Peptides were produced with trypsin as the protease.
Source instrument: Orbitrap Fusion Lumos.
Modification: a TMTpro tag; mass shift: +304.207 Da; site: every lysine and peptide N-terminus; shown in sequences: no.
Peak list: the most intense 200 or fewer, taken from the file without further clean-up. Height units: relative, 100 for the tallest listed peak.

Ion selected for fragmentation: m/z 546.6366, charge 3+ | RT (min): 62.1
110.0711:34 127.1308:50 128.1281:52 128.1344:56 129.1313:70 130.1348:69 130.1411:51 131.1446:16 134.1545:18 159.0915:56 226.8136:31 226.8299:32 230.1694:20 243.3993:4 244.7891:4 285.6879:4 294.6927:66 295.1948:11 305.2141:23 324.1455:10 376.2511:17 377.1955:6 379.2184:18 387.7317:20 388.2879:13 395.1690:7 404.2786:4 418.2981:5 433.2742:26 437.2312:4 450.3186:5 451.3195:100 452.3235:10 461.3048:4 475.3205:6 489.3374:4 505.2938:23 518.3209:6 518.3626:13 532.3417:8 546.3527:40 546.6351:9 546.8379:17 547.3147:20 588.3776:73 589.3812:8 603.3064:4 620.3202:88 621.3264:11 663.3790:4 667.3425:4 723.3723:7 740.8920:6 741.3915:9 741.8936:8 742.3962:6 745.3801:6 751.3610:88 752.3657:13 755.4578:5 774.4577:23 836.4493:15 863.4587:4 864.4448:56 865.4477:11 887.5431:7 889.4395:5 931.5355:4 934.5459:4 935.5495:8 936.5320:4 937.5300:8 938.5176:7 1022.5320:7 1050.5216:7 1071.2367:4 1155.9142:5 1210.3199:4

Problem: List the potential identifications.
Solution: AEN[Deamidated]MLWHK (confidence 99%)

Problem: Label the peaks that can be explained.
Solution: [(110.0711, "imm. H"), (127.1308, "reporter"), (128.1281, "reporter"), (128.1344, "reporter"), (129.1313, "reporter"), (130.1348, "reporter"), (130.1411, "reporter"), (131.1446, "reporter"), (134.1545, "reporter"), (159.0915, "imm. W"), (294.6927, "y2^2"), (295.1948, "y2^2 13C"), (305.2141, "cleaved tag"), (324.1455, "internal-WH"), (376.2511, "b1"), (379.2184, "y3-17^2"), (387.7317, "y3^2"), (437.2312, "internal-LWH"), (451.3195, "y1"), (452.3235, "y1 13C"), (505.2938, "b2"), (546.6351, "precursor^3"), (588.3776, "y2"), (589.3812, "y2 13C"), (620.3202, "b3"), (621.3264, "b3 13C"), (751.3610, "b4"), (752.3657, "b4 13C"), (774.4577, "y3"), (836.4493, "a5"), (864.4448, "b5"), (865.4477, "b5 13C"), (887.5431, "y4"), (1022.5320, "a6"), (1050.5216, "b6")]

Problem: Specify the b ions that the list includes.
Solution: b1, b2, b3, b4, b5 and b6.

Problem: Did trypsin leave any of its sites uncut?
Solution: None present.